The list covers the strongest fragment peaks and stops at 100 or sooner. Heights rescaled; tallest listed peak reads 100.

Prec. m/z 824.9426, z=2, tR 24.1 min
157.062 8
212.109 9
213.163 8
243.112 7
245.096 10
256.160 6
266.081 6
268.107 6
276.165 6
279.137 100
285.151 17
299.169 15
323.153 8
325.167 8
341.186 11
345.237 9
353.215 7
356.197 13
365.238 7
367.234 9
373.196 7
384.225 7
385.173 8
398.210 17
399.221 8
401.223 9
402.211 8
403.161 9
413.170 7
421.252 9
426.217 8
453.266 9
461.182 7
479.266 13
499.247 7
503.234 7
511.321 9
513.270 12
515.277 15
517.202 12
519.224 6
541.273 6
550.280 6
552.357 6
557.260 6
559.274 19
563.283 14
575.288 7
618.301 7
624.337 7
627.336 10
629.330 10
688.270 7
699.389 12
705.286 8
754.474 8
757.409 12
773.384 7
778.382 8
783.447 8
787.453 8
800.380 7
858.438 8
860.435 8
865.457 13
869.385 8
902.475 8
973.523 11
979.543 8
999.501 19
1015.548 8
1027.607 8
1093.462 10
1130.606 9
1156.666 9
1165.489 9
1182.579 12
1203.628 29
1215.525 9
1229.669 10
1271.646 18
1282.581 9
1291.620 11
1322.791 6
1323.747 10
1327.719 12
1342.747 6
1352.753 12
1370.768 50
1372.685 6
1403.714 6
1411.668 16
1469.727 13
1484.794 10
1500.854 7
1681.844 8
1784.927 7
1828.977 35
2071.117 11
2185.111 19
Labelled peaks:
| m/z | ion |
|---|---|
| 279.14 | y2+ +PY |
| 299.17 | b3+ +IGQ |
| 511.32 | b5+ +VL |
| 699.39 | b7+ +ST |
| 1027.61 | b10+ +LKS |
| 1156.67 | b11+ +E |
| 1271.65 | b12+ +D |
| 1370.77 | b13+ +V |
| 627.34 | b12-H2O++ |
| 1352.75 | b13-H2O+ |
| 1342.75 | a13+ |
| 285.15 | GQV internal |
Potential peptides:
1. IGQVLSTLKSEDVPY, probability 99%
Modified residues: none; Monoisotopic mass: 1647.8720 Da; Intensity explained: 24%; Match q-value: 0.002; Protein match: V-type proton ATPase subunit S1 (ATP6AP1, Q15904); Neutral mass: 1647.871 Da; Order not shown by the fragments: I1-Q3, V4-L5, S6-T7, L8-S10, P14-Y15

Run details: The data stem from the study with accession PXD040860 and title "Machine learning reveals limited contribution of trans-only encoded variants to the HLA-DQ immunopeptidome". This one is from Homo sapiens. The spectra come from peptides that were not subjected to protease digestion. Instrument = TripleTOF 5600.